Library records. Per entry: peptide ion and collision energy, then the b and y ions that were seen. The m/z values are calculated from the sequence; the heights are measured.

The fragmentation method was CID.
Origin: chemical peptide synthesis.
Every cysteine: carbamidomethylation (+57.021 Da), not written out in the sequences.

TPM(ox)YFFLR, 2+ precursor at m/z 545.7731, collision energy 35
175.119 5 y1
199.108 6 b2
288.203 5 y2
346.143 2 b3
373.205 2 y5++
435.271 18 y3
446.723 40 y6++
495.249 100 y7++
509.206 15 b4
582.340 30 y4
656.275 21 b5
745.403 28 y5
803.343 4 b6
892.439 18 y6
916.427 4 b7
989.491 1 y7

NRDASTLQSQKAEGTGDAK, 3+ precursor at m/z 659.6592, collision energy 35
218.150 16 y2
271.151 2 b2
386.178 4 b3
390.198 2 y4
438.725 3 y9++
457.215 4 b4
487.239 3 b9++
491.246 2 y5
502.754 1 y10++
544.247 4 b5
546.270 7 y11++
548.267 13 y6
610.299 2 y12++
615.315 2 b11++
645.295 12 b6
650.834 22 b12++
677.310 6 y7
715.355 14 b13++
717.365 2 y14++
748.347 27 y8
758.379 17 b7
760.881 1 y15++
794.390 1 b15++
796.400 3 y16++
853.913 5 y17++
876.442 11 y9
880.414 100 b17++
886.438 22 b8
915.932 6 b18++
973.470 6 b9
1004.501 2 y10
1091.533 7 y11
1101.528 13 b10
1219.591 2 y12
1229.623 1 b11

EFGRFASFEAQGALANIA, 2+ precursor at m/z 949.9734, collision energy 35
388.219 2 y4
490.241 2 b4
501.303 3 y5
629.362 3 y7
637.309 3 b5
699.826 1 b13++
708.346 9 b6
756.367 3 b14++
757.420 4 y8
783.407 4 y15++
791.886 5 b15++
795.378 6 b7
811.918 6 y16++
828.457 7 y9
848.908 21 b16++
885.452 5 y17++
905.450 100 b17++
942.447 2 b8
1071.489 7 b9
1104.568 2 y11
1142.526 8 b10
1191.600 5 y12
1262.638 3 y13
1270.585 11 b11
1327.607 2 b12
1398.644 9 b13
1409.706 2 y14
1511.728 9 b14
1565.807 2 y15
1582.765 5 b15